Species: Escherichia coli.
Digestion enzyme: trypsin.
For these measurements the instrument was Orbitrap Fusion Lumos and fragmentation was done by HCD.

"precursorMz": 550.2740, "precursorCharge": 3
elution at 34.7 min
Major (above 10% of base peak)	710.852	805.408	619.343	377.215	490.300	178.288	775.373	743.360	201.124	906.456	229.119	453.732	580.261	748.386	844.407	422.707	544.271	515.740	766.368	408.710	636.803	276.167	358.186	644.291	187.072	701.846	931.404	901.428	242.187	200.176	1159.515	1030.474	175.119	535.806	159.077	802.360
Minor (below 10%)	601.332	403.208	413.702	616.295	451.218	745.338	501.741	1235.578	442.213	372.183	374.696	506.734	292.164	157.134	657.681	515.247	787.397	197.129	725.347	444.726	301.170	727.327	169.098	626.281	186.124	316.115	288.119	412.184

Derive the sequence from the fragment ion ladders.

The precursor ion (m/z 550.2740, charge 3+) has a neutral mass of 1647.800 Da.

y series, read from the C-terminus, beginning at water plus a proton (19.018):
y1 175.119: +156.101 = R
y2 276.167: +101.048 = T
y3 377.215: +101.048 = T
y4 490.300: +113.085 = L/I
y5 619.343: +129.043 = E
y6 748.386: +129.043 = E
y7 805.408: +57.022 = G
y8 906.456: +101.048 = T
y 1235.578: +329.122 = an open gap
Gap from the last y ion to MH+: 413.23 = an open gap

b ladder (N-terminus first), start = proton (1.007):
b2 229.119: +228.112 = possibly D + L/I, or E + V, or M + P (order not shown)
b 644.291: +415.172 = an open gap
b 743.360: +99.069 = V
b 844.407: +101.047 = T
b 901.428: +57.021 = G
b 1030.474: +129.046 = E
b 1159.515: +129.041 = E

Given the precursor mass, the b ion at 229.119 and the y ion at 1235.578 break bonds that are 185.12 apart: possibly G + K (order not shown)
Given the precursor mass, the b ion at 644.291 and the y ion at 1235.578 break bonds that are 230.05 apart: perhaps D + D

From these steps alone: (228.112 Da)(185.12 Da)(230.05 Da)VTGEELTTR. Read L as L or I.

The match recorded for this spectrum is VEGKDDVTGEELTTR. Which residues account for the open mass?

228.112 Da is VE, whose residues add up to 228.111.
185.12 Da is GK, whose residues add up to 185.116.
230.05 Da is DD, whose residues add up to 230.054.
Peptide mass: 1647.795 Da (calculated).

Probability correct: 0.99
Fragment matches: internal TG = 159.077; y1 = 175.119; internal GK = 186.124; internal EG = 187.072; a2 = 201.124; b2 = 229.119; y2 = 276.167; internal TGE = 288.119; y5-H2O++ = 301.170; internal GEE = 316.115; b7++ = 372.183; y6++ = 374.696; y3 = 377.215; y7++ = 403.208; b8-H2O++ = 413.702; b8++ = 422.707; b9-H2O++ = 442.213; y8-H2O++ = 444.726; b9++ = 451.218; y8++ = 453.732; y4 = 490.300; b10-H2O++ = 506.734; b10++ = 515.740; precursor-H2O+++ = 544.271; b11++ = 580.261; y5-H2O = 601.332; a6 = 616.295; y5 = 619.343; b6-H2O = 626.281; b12++ = 636.803; b6 = 644.291; y13-H2O++ = 701.846; y13++ = 710.852; b7-H2O = 725.347; b7 = 743.360; y6 = 748.386; y14-H2O++ = 766.368; y14++ = 775.373; y7-H2O = 787.397; y7 = 805.408; b8 = 844.407; b9 = 901.428; y8 = 906.456; b10 = 1030.474; b11 = 1159.515; y11 = 1235.578